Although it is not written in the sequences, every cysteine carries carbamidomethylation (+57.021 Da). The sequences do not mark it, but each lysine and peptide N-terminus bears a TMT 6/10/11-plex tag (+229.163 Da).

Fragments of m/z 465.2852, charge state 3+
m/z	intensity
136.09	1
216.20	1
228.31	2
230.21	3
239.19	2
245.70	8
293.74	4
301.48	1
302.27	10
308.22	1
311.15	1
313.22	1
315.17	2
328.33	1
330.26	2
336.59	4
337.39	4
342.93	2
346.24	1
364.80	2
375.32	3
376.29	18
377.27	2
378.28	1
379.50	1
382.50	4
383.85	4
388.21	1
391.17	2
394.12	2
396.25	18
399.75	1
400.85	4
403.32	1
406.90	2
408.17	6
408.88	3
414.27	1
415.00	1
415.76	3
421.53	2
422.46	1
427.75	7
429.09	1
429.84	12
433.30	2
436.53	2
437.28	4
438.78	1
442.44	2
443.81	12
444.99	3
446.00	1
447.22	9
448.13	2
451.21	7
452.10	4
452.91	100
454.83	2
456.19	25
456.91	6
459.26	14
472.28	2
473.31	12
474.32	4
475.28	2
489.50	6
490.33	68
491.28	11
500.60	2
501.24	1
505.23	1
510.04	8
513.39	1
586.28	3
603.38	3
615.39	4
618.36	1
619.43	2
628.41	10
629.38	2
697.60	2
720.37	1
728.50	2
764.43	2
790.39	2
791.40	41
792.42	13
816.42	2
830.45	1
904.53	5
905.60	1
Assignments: 376.29 (y1 +K) | 603.38 (y3 +IN) | 302.27 (y3(2+)) | 791.40 (b5) | 396.25 (b5(2+)) | 473.31 (y2-17) | 443.81 (b6-18(2+) or y6-18(2+)) | 452.91 (y6(2+) or b6(2+)) | 490.33 (y2 or b2) | 459.26 (precursor-18(3+)) | 474.32 (y2-17 M+1) | 792.42 (b5 M+1)
Rank 1: FLVDSINK
Confidence: 85%
Other possibilities: LDAVYLNK (5%); FIVDSLNK (5%)
Elemental formula: C59[13C]8H110N12[15N]2O17 | Error: -3.2 ppm | Bond coverage: 2 of 7

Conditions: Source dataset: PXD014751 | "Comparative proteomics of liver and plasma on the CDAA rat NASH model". The specimen is from Rattus norvegicus. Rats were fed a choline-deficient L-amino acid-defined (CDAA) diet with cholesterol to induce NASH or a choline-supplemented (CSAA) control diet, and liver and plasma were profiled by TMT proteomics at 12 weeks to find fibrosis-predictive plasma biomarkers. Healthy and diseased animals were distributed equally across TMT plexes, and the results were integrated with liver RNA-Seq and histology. Conditions of this sample: strain: Han Wistar (RjHan:WI); time: 12 weeks on diet; diet: CDAA and CSAA animals mixed in one TMT plex. Enzymatic digestion was performed using trypsin. MS instrument: Orbitrap Fusion Lumos | fragmentation: CID. MS2 resolution: low (0.5 m/z tolerance).